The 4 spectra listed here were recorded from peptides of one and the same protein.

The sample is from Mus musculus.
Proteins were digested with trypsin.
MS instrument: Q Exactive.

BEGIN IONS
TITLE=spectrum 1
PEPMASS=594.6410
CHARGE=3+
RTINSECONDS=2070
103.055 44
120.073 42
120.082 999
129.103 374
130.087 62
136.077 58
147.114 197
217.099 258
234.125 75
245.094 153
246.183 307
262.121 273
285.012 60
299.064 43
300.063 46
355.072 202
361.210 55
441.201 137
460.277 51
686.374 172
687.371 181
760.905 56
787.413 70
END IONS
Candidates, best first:
* FNFSGSKVQTPEVDVK (very strong)
Matched peaks:
- y1, 147.11
- y2, 246.18
- y3, 361.21
- y4, 460.28
- y6, 686.37
- y7, 787.41
- y13^2+, 687.37
- y14^2+, 760.91
- b2, 262.12
- y1-H2O, 129.10
- y1-NH3, 130.09
- b2-NH3, 245.09
- a2, 234.13
- internal PEVD, 441.20
- imm F, 120.08

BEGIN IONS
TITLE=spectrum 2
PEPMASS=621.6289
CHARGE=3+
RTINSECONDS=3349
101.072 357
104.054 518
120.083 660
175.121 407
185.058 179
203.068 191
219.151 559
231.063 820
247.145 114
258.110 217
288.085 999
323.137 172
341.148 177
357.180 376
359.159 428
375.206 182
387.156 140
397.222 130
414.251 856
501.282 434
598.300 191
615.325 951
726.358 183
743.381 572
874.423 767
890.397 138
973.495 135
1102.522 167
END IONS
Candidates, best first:
* DDGVFVQEVMQNSPAAR (very strong)
Matched peaks:
- y1, 175.12
- y4, 414.25
- y5, 501.28
- y6, 615.33
- y7, 743.38
- y8, 874.42
- y9, 973.50
- y10, 1102.52
- b2, 231.06
- b3, 288.09
- b4, 387.16
- b8, 890.40
- y4-NH3, 397.22
- y6-NH3, 598.30
- y7-NH3, 726.36
- a2, 203.07
- a4, 359.16
- internal VF-CO, 219.15
- internal VF, 247.15
- internal QE, 258.11
- internal VQE, 357.18
- internal FVQ, 375.21
- imm Q, 101.07
- imm M, 104.05
- imm F, 120.08

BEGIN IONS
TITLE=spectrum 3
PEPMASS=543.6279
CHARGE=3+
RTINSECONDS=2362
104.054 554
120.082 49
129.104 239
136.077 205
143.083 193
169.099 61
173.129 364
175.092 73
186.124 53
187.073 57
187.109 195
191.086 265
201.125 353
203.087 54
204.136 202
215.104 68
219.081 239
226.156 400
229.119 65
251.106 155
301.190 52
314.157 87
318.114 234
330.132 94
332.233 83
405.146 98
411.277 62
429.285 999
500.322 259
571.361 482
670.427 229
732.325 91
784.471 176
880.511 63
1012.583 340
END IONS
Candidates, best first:
* ISMADVDLNVAAPKGK (very strong)
Matched peaks:
- y2, 204.14
- y3, 332.23
- y4, 429.29
- y5, 500.32
- y6, 571.36
- y7, 670.43
- y8, 784.47
- y10, 1012.58
- b2, 201.13
- b7, 732.33
- y1-H2O, 129.10
- y2-H2O, 186.12
- y2-NH3, 187.11
- y4-H2O, 411.28
- b3-H2O, 314.16
- a2, 173.13
- internal AA, 143.08
- internal AP, 169.10
- internal MA-CO, 175.09
- internal AD, 187.07
- internal SM-CO, 191.09
- internal MA, 203.09
- internal DV, 215.10
- internal SM, 219.08
- internal PK, 226.16
- internal DL, 229.12
- internal MAD, 318.11
- internal DVD, 330.13
- internal SMAD, 405.15
- imm M, 104.05

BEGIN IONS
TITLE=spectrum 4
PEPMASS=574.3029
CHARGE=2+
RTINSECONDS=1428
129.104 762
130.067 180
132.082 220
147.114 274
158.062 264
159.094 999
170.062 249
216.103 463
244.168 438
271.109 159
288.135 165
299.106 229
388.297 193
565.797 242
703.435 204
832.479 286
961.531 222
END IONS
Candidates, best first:
* WEESEVKLK (very strong)
Matched peaks:
- y1, 147.11
- y3, 388.30
- y6, 703.44
- y7, 832.48
- y8, 961.53
- y1-H2O, 129.10
- a2, 288.14
- precursor-NH3^2+, 565.80
- imm W, 159.09

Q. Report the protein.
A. AHNAK nucleoprotein (Ahnak, E9Q616).